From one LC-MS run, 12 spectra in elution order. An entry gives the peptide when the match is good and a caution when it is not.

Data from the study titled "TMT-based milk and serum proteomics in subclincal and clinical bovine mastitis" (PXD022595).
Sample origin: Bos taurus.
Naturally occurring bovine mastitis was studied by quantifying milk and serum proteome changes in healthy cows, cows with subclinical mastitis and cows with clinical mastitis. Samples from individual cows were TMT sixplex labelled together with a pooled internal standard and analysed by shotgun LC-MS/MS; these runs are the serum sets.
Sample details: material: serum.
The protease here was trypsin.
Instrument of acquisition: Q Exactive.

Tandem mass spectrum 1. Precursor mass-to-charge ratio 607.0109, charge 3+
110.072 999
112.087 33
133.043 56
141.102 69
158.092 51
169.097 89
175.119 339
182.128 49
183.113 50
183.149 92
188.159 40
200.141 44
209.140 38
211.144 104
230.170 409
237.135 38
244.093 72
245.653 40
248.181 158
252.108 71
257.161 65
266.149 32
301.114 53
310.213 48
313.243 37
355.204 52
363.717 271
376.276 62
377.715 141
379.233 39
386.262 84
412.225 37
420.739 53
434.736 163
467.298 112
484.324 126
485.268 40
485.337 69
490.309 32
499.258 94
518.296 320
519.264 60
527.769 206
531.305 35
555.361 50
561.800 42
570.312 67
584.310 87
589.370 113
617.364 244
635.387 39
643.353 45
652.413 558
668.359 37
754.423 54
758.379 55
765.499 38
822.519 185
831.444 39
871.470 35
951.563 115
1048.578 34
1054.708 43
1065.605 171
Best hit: C[+57.0215]K[+229.1629]VHNEGLPAPIVR, high
Precursor mass error: -1.6 ppm; Precursor neutral mass: 1818.011 Da
Assignments:
y1 175.119
y4 484.324
y5 555.361
y6 652.413
y7 765.499
y8 822.519
y9 951.563
y10 1065.605
b2 518.296
b3 617.364
b4 754.423
b4++ 377.715
b5++ 434.736
b6++ 499.258
b7++ 527.769
b8++ 584.310
b10++ 668.359
y1-NH3 158.092
y2-NH3 257.161
y4-NH3 467.298
y6-NH3 635.387
y10-NH3 1048.578
a1 133.043
a3 589.370
PA-CO internal 141.102
PA internal 169.097
LP-CO internal 183.149
VH-CO internal 209.140
LP internal 211.144
VH internal 237.135
NE internal 244.093
HN internal 252.108
PAP internal 266.149
NEG internal 301.114
PIV internal 310.213
LPAP internal 379.233
H immonium 110.072
R-NH3 immonium 112.087
intact tag 230.170

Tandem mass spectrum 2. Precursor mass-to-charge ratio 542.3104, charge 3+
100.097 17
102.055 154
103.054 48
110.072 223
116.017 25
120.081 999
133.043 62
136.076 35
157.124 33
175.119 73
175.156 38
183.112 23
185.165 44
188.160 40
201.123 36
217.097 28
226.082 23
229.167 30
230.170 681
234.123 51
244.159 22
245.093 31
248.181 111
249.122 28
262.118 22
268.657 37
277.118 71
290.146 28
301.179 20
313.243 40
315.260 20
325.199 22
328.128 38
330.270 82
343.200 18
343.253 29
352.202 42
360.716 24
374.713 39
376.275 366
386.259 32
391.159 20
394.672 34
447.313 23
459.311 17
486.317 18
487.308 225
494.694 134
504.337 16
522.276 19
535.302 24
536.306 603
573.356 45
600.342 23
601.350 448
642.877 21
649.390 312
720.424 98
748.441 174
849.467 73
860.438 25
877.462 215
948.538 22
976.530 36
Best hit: K[+229.1629]ENFEVLC[+57.0215]K[+229.1629], fairly high
Precursor mass error: +2.1 ppm; Precursor neutral mass: 1623.909 Da
Assignments:
y1 376.275
y2 536.306
y2++ 268.657
y3 649.390
y3++ 325.199
b2 487.308
b2++ 244.159
b3 601.350
b3++ 301.179
b4++ 374.713
b5 877.462
b6 976.530
b5-NH3 860.438
a1 330.270
a2 459.311
a3 573.356
a5 849.467
a6 948.538
NF-CO internal 234.123
FE-CO internal 249.122
NF internal 262.118
FE internal 277.118
ENF internal 391.159
E immonium 102.055
F immonium 120.081
C(cam) immonium 133.043
intact tag 230.170

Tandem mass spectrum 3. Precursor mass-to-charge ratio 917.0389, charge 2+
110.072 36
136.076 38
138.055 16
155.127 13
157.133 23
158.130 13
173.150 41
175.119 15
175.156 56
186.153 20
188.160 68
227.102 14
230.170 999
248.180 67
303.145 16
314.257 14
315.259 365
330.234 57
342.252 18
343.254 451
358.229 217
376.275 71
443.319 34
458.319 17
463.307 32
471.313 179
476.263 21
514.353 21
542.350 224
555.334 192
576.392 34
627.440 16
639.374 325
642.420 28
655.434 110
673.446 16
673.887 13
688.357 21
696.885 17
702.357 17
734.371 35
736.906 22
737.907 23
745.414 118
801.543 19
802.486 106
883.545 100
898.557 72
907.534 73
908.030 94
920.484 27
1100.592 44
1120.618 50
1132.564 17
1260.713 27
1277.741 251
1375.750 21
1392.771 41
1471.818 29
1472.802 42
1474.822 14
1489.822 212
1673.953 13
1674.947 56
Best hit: [+229.1629]-IPN[+0.9840]GVYRPELSK[+229.1629] with an M+1 precursor, fairly high
Precursor neutral mass: 1832.063 Da (M+1 peak)
Assignments:
y1 376.275
y2 463.307
y3 576.392
y5 802.486
y9 1277.741
y9++ 639.374
y10 1392.771
y10++ 696.885
y11 1489.822
y11++ 745.414
b1 343.254
b3 555.334
y9-NH3 1260.713
y10-NH3 1375.750
y11-H2O 1471.818
y11-NH3 1472.802
y11-NH3++ 736.906
a1 315.259
precursor-H2O++ 907.534
precursor-NH3++ 908.030
PE internal 227.102
GVYR internal 476.263
Y immonium 136.076
intact tag 230.170

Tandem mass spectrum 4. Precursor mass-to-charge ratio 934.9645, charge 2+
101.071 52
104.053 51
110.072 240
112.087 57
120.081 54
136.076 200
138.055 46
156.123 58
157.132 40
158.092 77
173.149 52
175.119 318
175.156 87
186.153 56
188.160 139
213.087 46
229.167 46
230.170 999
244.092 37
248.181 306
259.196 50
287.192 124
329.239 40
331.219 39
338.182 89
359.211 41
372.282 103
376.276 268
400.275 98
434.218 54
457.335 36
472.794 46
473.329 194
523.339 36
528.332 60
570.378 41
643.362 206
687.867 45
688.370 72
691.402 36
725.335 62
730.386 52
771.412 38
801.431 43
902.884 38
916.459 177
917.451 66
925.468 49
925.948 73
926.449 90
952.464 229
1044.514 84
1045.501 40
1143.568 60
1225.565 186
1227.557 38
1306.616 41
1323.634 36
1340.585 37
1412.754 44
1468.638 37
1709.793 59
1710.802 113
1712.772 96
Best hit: [+229.1629]-GLQDSADQVYQGAMR with an M+1 precursor, high
Precursor neutral mass: 1867.914 Da (M+1 peak)
Assignments:
y1 175.119
y4 434.218
y6 725.335
y8 952.464
y11 1225.565
y12 1340.585
y13 1468.638
b1 287.192
b2 400.275
b3 528.332
b4 643.362
b5 730.386
b6 801.431
b7 916.459
b8 1044.514
b9 1143.568
y1-NH3 158.092
a1 259.196
a2 372.282
precursor-H2O++ 925.468
precursor-NH3++ 925.948
Q immonium 101.071
M immonium 104.053
R-NH3 immonium 112.087
Y immonium 136.076
intact tag 230.170
precursor-NH3++ iso1 926.449

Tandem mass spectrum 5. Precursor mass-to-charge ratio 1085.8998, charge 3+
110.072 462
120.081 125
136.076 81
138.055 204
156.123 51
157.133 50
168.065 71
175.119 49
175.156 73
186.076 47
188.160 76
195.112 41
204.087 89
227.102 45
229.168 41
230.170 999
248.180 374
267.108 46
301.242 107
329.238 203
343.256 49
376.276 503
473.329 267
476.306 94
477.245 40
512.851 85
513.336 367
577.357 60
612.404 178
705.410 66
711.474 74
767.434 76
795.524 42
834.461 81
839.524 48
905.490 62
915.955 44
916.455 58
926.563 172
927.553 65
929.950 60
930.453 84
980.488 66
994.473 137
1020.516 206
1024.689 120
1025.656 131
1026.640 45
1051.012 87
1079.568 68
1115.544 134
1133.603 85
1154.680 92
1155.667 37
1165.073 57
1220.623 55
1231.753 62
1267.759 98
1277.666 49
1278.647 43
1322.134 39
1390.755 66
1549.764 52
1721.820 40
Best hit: [+229.1629]-VFTQEADLSGITDDHELEVSQVVHK[+229.1629] with an M+1 precursor, high
Precursor neutral mass: 3254.678 Da (M+1 peak)
Assignments:
y1 376.276
y2 513.336
y3 612.404
y4 711.474
y5 839.524
y6 926.563
y8 1154.680
y9 1267.759
y11++ 767.434
b1 329.238
b2 476.306
b3 577.357
b4 705.410
b5 834.461
b6 905.490
b7 1020.516
b8 1133.603
b9 1220.623
b10 1277.666
b11 1390.755
b14 1721.820
b15++ 929.950
b16++ 994.473
b17++ 1051.012
b18++ 1115.544
b19++ 1165.073
b22++ 1322.134
a1 301.242
precursor-H2O+++ 1079.568
HE internal 267.108
H immonium 110.072
F immonium 120.081
intact tag 230.170
b15++ iso1 930.453

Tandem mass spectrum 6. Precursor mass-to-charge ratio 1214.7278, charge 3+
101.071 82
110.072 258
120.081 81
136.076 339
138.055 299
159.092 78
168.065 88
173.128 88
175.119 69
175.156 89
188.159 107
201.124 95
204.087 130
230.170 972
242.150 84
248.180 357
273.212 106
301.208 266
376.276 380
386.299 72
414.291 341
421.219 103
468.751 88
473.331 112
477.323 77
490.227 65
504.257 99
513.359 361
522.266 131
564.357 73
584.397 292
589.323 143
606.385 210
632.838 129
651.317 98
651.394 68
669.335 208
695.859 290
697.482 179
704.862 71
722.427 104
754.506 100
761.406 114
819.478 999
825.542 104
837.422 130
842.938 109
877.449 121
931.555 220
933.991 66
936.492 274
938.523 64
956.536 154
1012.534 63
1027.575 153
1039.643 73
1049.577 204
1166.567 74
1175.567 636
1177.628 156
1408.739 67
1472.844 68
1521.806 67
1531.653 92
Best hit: [+229.1629]-ALVALGAVDTALYAVGGK[+229.1629]SHK[+229.1629]PLDMVK[+229.1629] with an M+1 precursor, fairly high
Precursor neutral mass: 3641.162 Da (M+1 peak)
Assignments:
y1 376.276
y3 606.385
y6 931.555
y22++ 1472.844
b1 301.208
b2 414.291
b3 513.359
b4 584.397
b5 697.482
b6 754.506
b7 825.542
b9 1039.643
a1 273.212
a2 386.299
ALG internal 242.150
H immonium 110.072
Y immonium 136.076
intact tag 230.170

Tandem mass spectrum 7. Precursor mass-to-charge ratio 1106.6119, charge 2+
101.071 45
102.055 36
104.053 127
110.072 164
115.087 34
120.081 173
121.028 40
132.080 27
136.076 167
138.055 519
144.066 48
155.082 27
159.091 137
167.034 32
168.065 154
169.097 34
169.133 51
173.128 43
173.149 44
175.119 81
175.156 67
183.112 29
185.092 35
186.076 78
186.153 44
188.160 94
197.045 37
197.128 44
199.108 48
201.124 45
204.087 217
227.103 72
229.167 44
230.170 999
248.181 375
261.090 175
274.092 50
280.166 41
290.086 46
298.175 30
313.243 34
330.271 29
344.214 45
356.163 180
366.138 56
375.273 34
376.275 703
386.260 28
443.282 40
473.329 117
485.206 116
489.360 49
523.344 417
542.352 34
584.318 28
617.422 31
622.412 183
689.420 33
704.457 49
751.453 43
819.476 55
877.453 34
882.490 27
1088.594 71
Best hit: no peptide assigned
Precursor neutral mass: 2211.209 Da

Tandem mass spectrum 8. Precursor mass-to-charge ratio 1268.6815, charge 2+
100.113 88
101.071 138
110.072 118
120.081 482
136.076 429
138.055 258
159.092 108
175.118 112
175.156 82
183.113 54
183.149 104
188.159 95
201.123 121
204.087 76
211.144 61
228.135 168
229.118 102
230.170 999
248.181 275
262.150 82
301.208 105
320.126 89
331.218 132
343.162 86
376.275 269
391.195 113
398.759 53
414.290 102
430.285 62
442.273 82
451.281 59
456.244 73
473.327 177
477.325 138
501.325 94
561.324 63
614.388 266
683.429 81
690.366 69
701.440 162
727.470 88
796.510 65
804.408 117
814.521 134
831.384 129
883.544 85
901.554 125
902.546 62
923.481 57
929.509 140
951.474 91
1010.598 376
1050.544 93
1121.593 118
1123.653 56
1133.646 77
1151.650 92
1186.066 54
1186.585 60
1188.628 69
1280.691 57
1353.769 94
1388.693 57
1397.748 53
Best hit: LDLNLGAQATWTELPWLHTK[+229.1629], fairly high
Precursor mass error: -8.0 ppm; Precursor neutral mass: 2535.348 Da
Assignments:
y1 376.275
y2 477.325
y3 614.388
y4 727.470
y6 1010.598
y9 1353.769
b2 229.118
b4 456.244
a2 201.123
DLN internal 343.162
Q immonium 101.071
H immonium 110.072
W immonium 159.092
intact tag 230.170

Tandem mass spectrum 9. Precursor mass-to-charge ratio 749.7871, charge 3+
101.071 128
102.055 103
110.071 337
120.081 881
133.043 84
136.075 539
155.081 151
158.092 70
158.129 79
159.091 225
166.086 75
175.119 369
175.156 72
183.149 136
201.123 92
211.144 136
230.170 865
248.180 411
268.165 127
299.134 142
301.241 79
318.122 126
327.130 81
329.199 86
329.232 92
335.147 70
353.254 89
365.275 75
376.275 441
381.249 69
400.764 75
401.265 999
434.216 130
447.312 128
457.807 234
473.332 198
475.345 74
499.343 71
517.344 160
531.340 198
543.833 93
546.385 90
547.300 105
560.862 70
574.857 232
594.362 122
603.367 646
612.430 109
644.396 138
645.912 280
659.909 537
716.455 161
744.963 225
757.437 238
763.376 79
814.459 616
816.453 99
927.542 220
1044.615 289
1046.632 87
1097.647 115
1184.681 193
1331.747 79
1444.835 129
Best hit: [+229.1629]-VK[+229.1629]DLFSGLIGPLIVC[+57.0215]R with an M+2 precursor, high
Precursor neutral mass: 2246.339 Da (M+2 peak)
Assignments:
y1 175.119
y2 335.147
y3 434.216
y4 547.300
y6 757.437
y7 814.459
y8 927.542
y10 1097.647
y11 1184.681
y12 1331.747
y13 1444.835
b3++ 401.265
b4++ 457.807
b5++ 531.340
b6++ 574.857
b7++ 603.367
b8++ 659.909
b9++ 716.455
b10++ 744.963
y1-NH3 158.092
y2-NH3 318.122
b7-H2O++ 594.362
a1 301.241
GP internal 155.081
PL-CO internal 183.149
PL internal 211.144
IGP internal 268.165
LIGP internal 381.249
F immonium 120.081
C(cam) immonium 133.043
intact tag 230.170

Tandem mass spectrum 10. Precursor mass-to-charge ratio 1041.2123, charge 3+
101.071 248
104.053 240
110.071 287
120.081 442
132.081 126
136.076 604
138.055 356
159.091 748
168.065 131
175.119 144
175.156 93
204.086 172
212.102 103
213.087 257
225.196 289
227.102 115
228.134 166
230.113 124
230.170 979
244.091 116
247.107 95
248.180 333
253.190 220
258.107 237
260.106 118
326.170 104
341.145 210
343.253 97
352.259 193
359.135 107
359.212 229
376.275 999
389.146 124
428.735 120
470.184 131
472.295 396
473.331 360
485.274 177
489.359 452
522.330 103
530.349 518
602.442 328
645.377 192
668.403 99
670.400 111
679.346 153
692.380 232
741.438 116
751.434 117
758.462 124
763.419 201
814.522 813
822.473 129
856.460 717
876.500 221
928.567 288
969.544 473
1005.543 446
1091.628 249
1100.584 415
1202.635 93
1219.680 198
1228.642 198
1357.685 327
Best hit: [+229.1629]-ELPTADLMQEW[+15.9949]GDAVQYNPDIIK[+229.1629] with an M+1 precursor, fairly high
Precursor neutral mass: 3120.615 Da (M+1 peak)
Assignments:
y1 376.275
y2 489.359
y3 602.442
y5 814.522
y6 928.567
y7 1091.628
y8 1219.680
b1 359.212
b2 472.295
b4 670.400
b5 741.438
b6 856.460
b7 969.544
b8 1100.584
b9 1228.642
b10 1357.685
NP internal 212.102
PD internal 213.087
VQ internal 228.134
QE-CO internal 230.113
GDA internal 244.091
QE internal 258.107
MQ internal 260.106
PDI internal 326.170
MQE internal 389.146
Q immonium 101.071
M immonium 104.053
Y immonium 136.076
W immonium 159.091
intact tag 230.170

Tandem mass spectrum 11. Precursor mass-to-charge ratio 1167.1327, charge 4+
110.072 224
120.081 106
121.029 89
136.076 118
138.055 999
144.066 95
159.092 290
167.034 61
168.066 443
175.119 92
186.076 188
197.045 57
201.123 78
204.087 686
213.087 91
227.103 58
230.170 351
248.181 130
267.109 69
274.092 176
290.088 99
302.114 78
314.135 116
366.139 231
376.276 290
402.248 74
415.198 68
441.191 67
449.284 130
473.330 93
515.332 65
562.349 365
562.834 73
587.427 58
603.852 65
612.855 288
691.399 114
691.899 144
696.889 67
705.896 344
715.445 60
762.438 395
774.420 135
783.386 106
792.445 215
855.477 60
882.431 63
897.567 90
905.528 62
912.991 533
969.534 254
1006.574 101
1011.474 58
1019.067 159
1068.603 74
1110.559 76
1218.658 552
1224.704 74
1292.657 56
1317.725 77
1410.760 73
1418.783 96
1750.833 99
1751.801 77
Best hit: [+229.1629]-K[+229.1629]YFPETWIWDLVVVSSSGVHEVEVTVPDTITEWK[+229.1629] with an M+2 precursor, high
Precursor neutral mass: 4664.502 Da (M+2 peak)
Assignments:
y1 376.276
y3 691.399
y4 792.445
y5 905.528
y6 1006.574
y8 1218.658
y9 1317.725
y10 1418.783
b1 587.427
b3 897.567
b3++ 449.284
b6 1224.704
b6++ 612.855
b7++ 705.896
b8++ 762.438
b9++ 855.477
b10++ 912.991
b11++ 969.534
b12++ 1019.067
b13++ 1068.603
b6-H2O++ 603.852
b7-H2O++ 696.889
VT internal 201.123
PD internal 213.087
PE internal 227.103
HE internal 267.109
WD internal 302.114
PDT internal 314.135
IWD internal 415.198
H immonium 110.072
F immonium 120.081
Y immonium 136.076
W immonium 159.092
intact tag 230.170

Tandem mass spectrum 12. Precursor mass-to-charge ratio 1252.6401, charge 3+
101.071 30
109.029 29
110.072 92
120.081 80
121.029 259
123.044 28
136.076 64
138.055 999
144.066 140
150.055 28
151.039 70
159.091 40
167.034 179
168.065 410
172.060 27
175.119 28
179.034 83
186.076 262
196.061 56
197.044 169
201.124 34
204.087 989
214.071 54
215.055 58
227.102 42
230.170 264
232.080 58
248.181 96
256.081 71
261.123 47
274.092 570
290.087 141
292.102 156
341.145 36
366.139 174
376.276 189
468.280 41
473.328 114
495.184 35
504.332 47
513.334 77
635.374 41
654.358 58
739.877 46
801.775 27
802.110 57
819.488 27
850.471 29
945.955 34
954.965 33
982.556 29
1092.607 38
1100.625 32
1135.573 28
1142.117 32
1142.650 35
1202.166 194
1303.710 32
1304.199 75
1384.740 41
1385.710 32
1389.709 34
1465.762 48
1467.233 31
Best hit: [+229.1629]-THWPVGLDDLDLDDSLYTIEATAYALMQK[+229.1629] with an M+3 precursor, fairly high
Precursor neutral mass: 3754.898 Da (M+3 peak)
Assignments:
y1 376.276
y2 504.332
y3 635.374
y5 819.488
y6 982.556
b2 468.280
b3 654.358
b5 850.471
b11++ 739.877
b15++ 954.965
b15-H2O++ 945.955
Q immonium 101.071
H immonium 110.072
Y immonium 136.076
W immonium 159.091
intact tag 230.170